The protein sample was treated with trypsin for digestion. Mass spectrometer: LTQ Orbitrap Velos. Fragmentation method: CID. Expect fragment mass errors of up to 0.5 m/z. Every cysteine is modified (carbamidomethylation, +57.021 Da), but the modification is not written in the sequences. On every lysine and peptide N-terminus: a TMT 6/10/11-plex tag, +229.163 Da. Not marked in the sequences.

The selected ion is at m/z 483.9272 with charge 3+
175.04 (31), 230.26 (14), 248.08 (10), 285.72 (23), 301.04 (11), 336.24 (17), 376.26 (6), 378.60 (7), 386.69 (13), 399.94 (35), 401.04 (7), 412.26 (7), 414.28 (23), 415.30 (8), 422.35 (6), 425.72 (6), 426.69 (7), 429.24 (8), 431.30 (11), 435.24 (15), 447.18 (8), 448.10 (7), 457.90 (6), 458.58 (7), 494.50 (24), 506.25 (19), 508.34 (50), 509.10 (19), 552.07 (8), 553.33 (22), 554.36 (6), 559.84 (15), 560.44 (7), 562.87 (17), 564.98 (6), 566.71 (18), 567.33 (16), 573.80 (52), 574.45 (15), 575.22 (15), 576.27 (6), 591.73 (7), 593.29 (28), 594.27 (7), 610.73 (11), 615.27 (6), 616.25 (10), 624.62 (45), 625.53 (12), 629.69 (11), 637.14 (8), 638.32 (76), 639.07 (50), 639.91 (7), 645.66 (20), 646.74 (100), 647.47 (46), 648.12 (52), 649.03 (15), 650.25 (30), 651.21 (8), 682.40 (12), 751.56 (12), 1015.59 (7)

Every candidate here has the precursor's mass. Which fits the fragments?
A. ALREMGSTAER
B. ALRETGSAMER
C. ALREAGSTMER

B
For the b and y ions, the match counts are 11 for A, 17 for B and 13 for C.

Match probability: 0.99
Marked peaks: 175.04 [y(1)], 285.72 [b(3)^2], 376.26 [y(7)^2], 414.28 [b(2)], 415.30 [b(2) M+1], 429.24 [b(6)^2], 435.24 [y(3)], 506.25 [y(4)], 508.34 [b(8)^2], 553.33 [b(3)-NH3], 554.36 [b(3)-NH3 M+1], 564.98 [b(9)-H2O^2], 573.80 [b(9)^2], 593.29 [y(5)], 594.27 [y(5) M+1], 638.32 [b(10)^2], 650.25 [y(6)], 651.21 [y(6) M+1], 682.40 [b(4)-NH3], 1015.59 [b(8)]